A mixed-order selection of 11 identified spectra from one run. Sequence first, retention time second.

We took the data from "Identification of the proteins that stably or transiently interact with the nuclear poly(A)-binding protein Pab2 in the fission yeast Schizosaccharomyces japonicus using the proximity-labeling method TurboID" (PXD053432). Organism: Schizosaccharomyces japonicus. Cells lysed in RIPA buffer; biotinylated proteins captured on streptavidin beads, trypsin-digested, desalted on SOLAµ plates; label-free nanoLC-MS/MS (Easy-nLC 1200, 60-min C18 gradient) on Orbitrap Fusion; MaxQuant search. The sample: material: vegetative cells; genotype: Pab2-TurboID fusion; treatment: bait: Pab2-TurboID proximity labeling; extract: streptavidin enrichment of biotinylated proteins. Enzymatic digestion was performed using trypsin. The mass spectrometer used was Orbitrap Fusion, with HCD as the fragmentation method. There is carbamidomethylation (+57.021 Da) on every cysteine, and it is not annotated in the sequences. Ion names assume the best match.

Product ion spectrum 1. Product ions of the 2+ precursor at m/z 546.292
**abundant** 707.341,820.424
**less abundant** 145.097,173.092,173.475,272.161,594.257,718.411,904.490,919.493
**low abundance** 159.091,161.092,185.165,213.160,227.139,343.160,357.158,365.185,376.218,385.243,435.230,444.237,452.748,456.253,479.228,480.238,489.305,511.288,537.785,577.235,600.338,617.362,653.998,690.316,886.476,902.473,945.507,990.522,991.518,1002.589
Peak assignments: 707.341 y(6), 820.424 y(7), 919.493 y(8), 173.092 b(2), 272.161 b(3), 594.257 y(5), 145.097 a(2), 479.228 y(4), 185.165 VI-CO internal, 213.160 VI internal, 991.518 y(9) iso1, 365.185 y(3), 343.160 IDN internal, 990.522 y(9), 690.316 y(6)-NH3, 577.235 y(5)-NH3, 902.473 y(8)-NH3, 385.243 b(4)
Peptide: TAVIIDNMSK
Chance of being right: 0.99
Recorded at 28.8 min

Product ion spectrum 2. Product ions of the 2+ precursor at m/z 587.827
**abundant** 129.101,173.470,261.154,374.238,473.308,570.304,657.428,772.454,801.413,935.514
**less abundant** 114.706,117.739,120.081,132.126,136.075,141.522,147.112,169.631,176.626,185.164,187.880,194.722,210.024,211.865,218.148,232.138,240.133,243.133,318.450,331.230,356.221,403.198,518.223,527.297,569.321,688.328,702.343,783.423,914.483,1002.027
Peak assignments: 473.308 y(4), 772.454 y(7), 935.514 y(8), 374.238 y(3), 261.154 y(2), 801.413 b(7), 657.428 y(6), 129.101 y(1)-H2O, 240.133 b(2), 518.223 b(4), 147.112 y(1), 403.198 b(3), 702.343 b(6), 136.075 Y immonium
Peptide: [Gln->pyro-Glu]-QKYDAIVLNK
Chance of being right: 0.99
Recorded at 34.3 min

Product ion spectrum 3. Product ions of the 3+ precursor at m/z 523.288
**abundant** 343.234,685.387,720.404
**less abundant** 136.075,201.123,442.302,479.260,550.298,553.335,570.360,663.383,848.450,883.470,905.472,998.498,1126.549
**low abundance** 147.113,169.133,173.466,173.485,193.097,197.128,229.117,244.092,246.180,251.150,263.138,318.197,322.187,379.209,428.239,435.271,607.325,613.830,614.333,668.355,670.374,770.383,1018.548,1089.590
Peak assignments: 343.234 y(3), 720.404 b(7), 685.387 y(6), 201.123 a(2), 136.075 Y immonium, 550.298 b(5), 663.383 b(6), 442.302 y(4), 905.472 y(8), 570.360 y(5), 553.335 y(5)-NH3, 479.260 b(4), 998.498 b(9), 1126.549 b(10), 883.470 b(8), 848.450 y(7), 147.113 y(1), 668.355 y(6)-NH3, 670.374 y(12)²⁺, 251.150 LH internal, 1089.590 y(10), 322.187 LHA internal, 229.117 b(2), 244.092 DQ internal, 1018.548 y(9), 614.333 y(11)²⁺ iso1, 169.133 VP-CO internal, 197.128 VP internal, 613.830 y(11)²⁺, 246.180 y(2), 435.271 LLHA internal, 379.209 HALG internal
Peptide: DLLHALGYDQVPVK
Chance of being right: 0.99
Recorded at 50.0 min

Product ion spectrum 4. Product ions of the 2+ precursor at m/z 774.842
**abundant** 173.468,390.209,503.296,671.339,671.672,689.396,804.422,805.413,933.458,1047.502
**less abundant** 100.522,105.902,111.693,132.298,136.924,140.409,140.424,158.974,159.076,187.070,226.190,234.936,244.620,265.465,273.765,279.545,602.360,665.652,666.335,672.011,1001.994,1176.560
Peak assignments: 804.422 y(7), 1047.502 y(9), 933.458 y(8), 503.296 y(4), 689.396 y(6), 390.209 y(3), 1176.560 y(10), 602.360 y(5), 187.070 b(2), 159.076 a(2)
Peptide: GEGEENEDSVINTR
Chance of being right: 0.99
Recorded at 21.9 min

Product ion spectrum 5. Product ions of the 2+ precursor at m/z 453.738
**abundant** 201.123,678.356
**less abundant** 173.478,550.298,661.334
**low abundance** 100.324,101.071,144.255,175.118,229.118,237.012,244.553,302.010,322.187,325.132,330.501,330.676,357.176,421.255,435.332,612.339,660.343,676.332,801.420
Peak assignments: 678.356 y(5), 201.123 a(2), 550.298 y(4), 661.334 y(5)-NH3, 421.255 y(3), 322.187 y(2), 330.676 y(5)-H2O²⁺, 229.118 b(2), 660.343 y(5)-H2O, 175.118 y(1), 101.071 Q immonium, 357.176 b(3)
Peptide: DIQEVFR
Chance of being right: 0.99
Recorded at 35.2 min

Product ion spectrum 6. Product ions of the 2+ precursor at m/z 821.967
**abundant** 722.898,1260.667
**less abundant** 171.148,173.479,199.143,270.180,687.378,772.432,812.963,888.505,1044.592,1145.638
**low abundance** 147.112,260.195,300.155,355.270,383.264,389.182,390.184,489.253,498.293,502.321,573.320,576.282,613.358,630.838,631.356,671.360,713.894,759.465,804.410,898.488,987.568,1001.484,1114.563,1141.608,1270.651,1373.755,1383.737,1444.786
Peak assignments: 722.898 y(13)²⁺, 1260.667 y(11), 270.180 b(3), 1145.638 y(10), 1044.592 y(9), 687.378 y(12)²⁺, 199.143 b(2), 812.963 precursor-H2O²⁺, 772.432 y(14)²⁺, 888.505 y(7), 171.148 a(2), 1444.786 y(13), 573.320 y(10)²⁺, 1373.755 y(12), 630.838 y(11)²⁺, 987.568 y(8), 759.465 y(6), 355.270 y(3)-H2O, 260.195 y(2), 147.112 y(1), 1270.651 b(12), 1383.737 b(13), 502.321 y(4), 498.293 b(5), 300.155 AID internal, 1141.608 b(11), 613.358 y(5)-H2O, 383.264 b(4), 713.894 y(13)-H2O²⁺
Peptide: VVAIDTGVEKEELLK
Chance of being right: 0.99
Recorded at 38.0 min

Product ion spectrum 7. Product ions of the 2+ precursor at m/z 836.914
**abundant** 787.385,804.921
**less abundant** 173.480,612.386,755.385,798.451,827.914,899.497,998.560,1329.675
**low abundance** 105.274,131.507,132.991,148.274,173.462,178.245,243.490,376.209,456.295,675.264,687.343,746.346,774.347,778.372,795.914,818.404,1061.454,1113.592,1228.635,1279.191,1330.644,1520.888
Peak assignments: 787.385 y(14)²⁺, 804.921 precursor-CH4SO²⁺, 899.497 y(8), 755.385 y(14)-CH4SO²⁺, 612.386 y(5), 798.451 y(7), 998.560 y(9), 1329.675 y(12), 827.914 precursor-H2O²⁺, 1113.592 y(10), 1228.635 y(11), 675.264 b(6), 778.372 y(14)-H2O²⁺, 1061.454 b(10), 774.347 b(7), 746.346 a(7)
Peptide: VPM[Oxidation]TDDVTGEPLVQR
Chance of being right: 0.99
Recorded at 32.3 min

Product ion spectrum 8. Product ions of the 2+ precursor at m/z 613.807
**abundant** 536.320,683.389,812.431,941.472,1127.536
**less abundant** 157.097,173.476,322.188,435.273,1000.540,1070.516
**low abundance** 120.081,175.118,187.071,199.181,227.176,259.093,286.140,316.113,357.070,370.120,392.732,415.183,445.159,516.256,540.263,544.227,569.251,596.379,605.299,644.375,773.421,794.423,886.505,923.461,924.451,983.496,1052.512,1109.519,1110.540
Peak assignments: 1127.536 y(9), 683.389 y(5), 941.472 y(7), 812.431 y(6), 536.320 y(4), 1070.516 y(8), 435.273 y(3), 322.188 y(2), 157.097 b(2), 286.140 b(3), 187.071 GE internal, 445.159 GEEE internal, 1109.519 y(9)-H2O, 259.093 EE internal, 923.461 y(7)-H2O, 316.113 GEE internal, 415.183 b(4), 924.451 y(7)-NH3, 794.423 y(6)-H2O, 175.118 y(1), 544.227 b(5), 605.299 precursor-NH3²⁺, 120.081 F immonium
Peptide: VGEEEFTLFR
Chance of being right: 0.99
Apparently also in the isolation window: LINLEQELVR, charge 2, m/z 613.86; its peaks: 227.176 b(2), 644.375 y(5), 773.421 y(6), 886.505 y(7), 1000.540 y(8)
Recorded at 48.0 min

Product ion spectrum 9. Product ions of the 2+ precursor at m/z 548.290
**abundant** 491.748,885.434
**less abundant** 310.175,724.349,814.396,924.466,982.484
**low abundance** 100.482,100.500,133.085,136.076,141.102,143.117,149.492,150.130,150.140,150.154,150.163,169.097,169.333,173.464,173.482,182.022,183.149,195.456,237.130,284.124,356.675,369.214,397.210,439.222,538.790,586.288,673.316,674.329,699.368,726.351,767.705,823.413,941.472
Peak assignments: 491.748 y(8)²⁺, 885.434 y(7), 982.484 y(8), 814.396 y(6), 310.175 y(2), 673.316 PADIFE internal, 586.288 y(4), 284.124 PAD internal, 699.368 y(5), 169.097 PA internal, 397.210 b(4), 141.102 PA-CO internal, 369.214 a(4), 439.222 y(3), 183.149 a(2), 136.076 Y immonium
Peptide: IPADIFEYK
Chance of being right: 0.99
Recorded at 44.1 min

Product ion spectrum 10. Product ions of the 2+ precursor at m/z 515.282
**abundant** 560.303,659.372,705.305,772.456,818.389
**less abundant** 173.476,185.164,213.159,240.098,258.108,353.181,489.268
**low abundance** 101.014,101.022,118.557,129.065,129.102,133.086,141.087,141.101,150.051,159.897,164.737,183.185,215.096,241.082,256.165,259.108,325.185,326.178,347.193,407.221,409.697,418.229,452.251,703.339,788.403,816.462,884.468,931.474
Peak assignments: 560.303 y(6), 659.372 y(7), 772.456 y(8), 353.181 b(3)-H2O, 489.268 y(5), 240.098 b(2)-H2O, 185.164 LV-CO internal, 213.159 LV internal, 258.108 b(2), 418.229 y(4), 347.193 y(3), 241.082 b(2)-NH3, 452.251 b(4)-H2O, 129.102 y(1)-H2O
Peptide: EQLVAAAAEK
Chance of being right: 0.99
Recorded at 20.3 min

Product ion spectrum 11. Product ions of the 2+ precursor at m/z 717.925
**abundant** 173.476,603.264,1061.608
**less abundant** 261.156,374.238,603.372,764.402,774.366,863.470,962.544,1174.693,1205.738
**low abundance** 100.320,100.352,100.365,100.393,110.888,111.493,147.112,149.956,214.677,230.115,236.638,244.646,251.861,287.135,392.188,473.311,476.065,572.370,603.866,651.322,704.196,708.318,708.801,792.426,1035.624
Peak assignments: 1061.608 b(10), 962.544 b(9), 863.470 b(8), 1174.693 b(11), 261.156 y(2), 764.402 b(7), 603.372 y(11)²⁺, 1205.738 y(11), 374.238 y(3), 473.311 y(4), 1035.624 y(9), 572.370 y(5), 147.112 y(1), 230.115 b(2), 287.135 b(3), 651.322 b(6)
Peptide: TQGINHLVVVINK
Chance of being right: 0.99
Recorded at 35.4 min